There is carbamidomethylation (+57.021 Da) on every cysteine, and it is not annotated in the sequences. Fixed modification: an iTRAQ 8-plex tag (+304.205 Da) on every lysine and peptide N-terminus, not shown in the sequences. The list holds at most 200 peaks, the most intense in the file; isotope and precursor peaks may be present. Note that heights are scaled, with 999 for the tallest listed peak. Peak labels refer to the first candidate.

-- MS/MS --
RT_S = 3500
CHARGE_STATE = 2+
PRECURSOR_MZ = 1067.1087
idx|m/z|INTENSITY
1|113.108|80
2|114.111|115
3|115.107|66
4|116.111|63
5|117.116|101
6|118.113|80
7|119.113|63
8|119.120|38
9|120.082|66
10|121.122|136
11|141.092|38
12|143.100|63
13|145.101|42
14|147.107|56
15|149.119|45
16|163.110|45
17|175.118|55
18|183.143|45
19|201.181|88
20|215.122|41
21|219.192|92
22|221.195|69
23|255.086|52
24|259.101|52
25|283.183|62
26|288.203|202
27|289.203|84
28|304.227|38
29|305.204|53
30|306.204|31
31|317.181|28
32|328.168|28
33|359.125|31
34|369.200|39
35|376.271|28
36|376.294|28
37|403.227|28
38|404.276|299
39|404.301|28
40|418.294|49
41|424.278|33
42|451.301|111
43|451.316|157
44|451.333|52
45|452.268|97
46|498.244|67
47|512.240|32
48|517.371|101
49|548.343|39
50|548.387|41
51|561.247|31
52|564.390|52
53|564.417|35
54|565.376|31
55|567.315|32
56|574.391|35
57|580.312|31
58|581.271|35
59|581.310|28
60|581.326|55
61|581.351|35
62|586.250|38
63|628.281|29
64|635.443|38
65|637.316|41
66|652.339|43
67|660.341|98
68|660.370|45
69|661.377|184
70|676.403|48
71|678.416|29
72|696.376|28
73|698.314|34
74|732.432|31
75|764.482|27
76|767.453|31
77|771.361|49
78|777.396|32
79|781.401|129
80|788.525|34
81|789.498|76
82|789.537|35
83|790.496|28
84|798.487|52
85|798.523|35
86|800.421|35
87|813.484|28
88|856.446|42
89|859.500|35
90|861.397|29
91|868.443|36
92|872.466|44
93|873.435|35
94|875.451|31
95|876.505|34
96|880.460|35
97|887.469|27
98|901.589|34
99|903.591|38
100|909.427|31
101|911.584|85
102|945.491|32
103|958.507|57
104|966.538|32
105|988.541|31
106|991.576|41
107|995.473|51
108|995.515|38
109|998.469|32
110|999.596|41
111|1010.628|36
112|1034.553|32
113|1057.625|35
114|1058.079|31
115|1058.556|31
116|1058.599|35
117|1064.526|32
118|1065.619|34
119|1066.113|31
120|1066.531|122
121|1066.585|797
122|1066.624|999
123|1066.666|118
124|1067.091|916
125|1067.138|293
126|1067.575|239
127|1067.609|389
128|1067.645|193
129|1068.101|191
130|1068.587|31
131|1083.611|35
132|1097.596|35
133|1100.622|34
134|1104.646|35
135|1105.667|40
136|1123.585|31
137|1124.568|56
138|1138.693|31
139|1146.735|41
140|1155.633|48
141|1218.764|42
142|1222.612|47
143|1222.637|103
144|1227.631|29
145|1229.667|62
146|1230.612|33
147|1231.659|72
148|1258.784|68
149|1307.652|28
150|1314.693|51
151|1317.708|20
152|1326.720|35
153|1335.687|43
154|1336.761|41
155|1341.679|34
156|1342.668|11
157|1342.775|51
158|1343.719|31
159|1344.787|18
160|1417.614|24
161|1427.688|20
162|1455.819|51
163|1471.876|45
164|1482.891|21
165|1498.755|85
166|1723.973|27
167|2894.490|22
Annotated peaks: 451.316: y1, 564.390: y2, 635.443: y3, 798.487: y4, 911.584: y5, 1138.693: y7, 581.326: b2, 781.401: b4, 880.460: b5, 995.515: b6, 1222.637: b8, 1335.687: b9, 1498.755: b10, 732.432: y10-H2O++, 1317.708: b9-H2O, 424.278: a1, 1058.079: parent-H2O++, 1058.599: parent-NH3++, 113.108: reporter ion, 114.111: reporter ion, 115.107: reporter ion, 116.111: reporter ion, 117.116: reporter ion, 118.113: reporter ion, 119.113: reporter ion, 119.120: reporter ion, 121.122: reporter ion
Candidate: FEAEVDQVLYALK
Certainty: confident
Not ruled out: none
PTMs: only the fixed ones; Molecular formula: C85[13C]14H157N21[15N]2O28; Monoisotopic mass: 2132.1979 Da; Bond coverage: 9 of 12; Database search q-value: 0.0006; Taxon: Arachis hypogaea

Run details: The sample under study is from Arachis hypogaea. The sample: run type: fraction series; material: shell; extract: high-pH reversed-phase peptide fraction; itraq channels: mixed treatment conditions. Protease for the digest: trypsin. What were the spectra measured on? TripleTOF 5600.